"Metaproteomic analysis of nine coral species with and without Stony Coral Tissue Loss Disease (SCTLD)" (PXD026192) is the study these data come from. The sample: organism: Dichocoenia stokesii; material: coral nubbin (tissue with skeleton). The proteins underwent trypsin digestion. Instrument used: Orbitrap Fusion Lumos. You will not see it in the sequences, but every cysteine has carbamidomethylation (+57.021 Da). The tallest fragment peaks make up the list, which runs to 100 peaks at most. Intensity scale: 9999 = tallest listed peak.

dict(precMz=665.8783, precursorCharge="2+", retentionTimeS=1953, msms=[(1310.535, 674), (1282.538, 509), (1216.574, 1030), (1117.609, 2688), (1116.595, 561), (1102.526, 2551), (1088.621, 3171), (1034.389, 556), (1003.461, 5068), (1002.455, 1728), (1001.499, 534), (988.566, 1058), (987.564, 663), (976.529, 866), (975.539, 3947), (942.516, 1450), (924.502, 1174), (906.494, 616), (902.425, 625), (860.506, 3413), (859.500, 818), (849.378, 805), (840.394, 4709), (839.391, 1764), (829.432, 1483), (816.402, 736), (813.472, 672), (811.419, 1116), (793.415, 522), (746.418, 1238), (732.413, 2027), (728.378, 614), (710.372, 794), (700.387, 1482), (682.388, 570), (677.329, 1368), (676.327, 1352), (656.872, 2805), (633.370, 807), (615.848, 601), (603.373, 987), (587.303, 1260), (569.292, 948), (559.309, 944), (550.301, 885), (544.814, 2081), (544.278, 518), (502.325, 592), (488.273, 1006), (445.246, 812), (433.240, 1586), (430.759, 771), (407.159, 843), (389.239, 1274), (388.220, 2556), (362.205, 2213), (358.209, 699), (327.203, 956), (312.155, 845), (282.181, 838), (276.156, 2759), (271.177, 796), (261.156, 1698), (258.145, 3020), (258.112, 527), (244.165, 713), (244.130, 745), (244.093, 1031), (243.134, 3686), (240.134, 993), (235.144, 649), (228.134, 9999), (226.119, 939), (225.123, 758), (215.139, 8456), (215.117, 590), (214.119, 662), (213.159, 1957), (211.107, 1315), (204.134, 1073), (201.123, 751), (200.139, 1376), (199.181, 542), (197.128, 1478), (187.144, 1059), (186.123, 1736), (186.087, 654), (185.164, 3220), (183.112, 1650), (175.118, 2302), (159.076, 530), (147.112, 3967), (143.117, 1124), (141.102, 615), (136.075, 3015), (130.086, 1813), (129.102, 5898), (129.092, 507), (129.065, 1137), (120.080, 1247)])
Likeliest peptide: VLEEKETLLEK
Reliability: 0.99
Molecular formula: C59H103N13O21 | Precursor mass error: +2.2 ppm | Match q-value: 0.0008 | Measured neutral mass: 1329.742 Da | Order taken from the database: V1-L2
Peaks accounted for: y1-H2O (129.10), y1-NH3 (130.09), y1 (147.11), a2 (185.16), b2 (213.16), y2-H2O (258.15), y2 (276.16), y3 (389.24), y7^2 (430.76), y4 (502.33), y5 (603.37), prec-H2O^2 (656.87), a6 (700.39), b6-H2O (710.37), b6 (728.38), y6 (732.41), b7-H2O (811.42), b7 (829.43), y7 (860.51), b8-H2O (924.50), b8 (942.52)
Probably co-isolated: INVYYNEATGGK (2+, m/z 664.83): y2 (204.13), b2 (228.13), y3 (261.16), b3 (327.20), y4 (362.21), y5 (433.24), y7 (676.33), y8 (839.39), y9 (1002.46)